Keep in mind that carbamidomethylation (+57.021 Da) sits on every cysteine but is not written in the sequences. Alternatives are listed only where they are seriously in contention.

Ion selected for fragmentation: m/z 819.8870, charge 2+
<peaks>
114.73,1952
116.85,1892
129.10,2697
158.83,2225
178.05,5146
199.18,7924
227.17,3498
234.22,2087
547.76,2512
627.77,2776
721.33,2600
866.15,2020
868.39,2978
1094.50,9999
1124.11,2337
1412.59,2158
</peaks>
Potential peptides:
* LIGTCPEFSAADTEK 90%
Modifications: only the fixed ones | Molecular formula: C70H111N17O26S | Calculated mass: 1637.7607 Da | Bonds covered: 5 of 14 | Protein match: Succinate-semialdehyde dehydrogenase (ASPBRDRAFT_44171, A0A1L9UHW1) | Protein's organism: Aspergillus brasiliensis | Observed mass: 1637.759 Da | Residues the ladder does not order: G3-T4, P6-E7, S9-K15
Assignments: 1094.50 (y10) | 199.18 (a2) | 227.17 (b2) | 868.39 (y8) | 627.77 (y11²⁺) | 129.10 (y1-H2O) | 721.33 (y7) | 547.76 (y10²⁺) | 1412.59 (y13)

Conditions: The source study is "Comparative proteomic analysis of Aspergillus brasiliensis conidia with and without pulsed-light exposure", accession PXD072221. The biological material was derived from Aspergillus brasiliensis CBS 101740. The sample: strain: CBS 101740; material: conidia; treatment: pulsed light; dose: 1.24 J/cm2. The peptides come from proteins digested with trypsin. The data come from Q Exactive HF.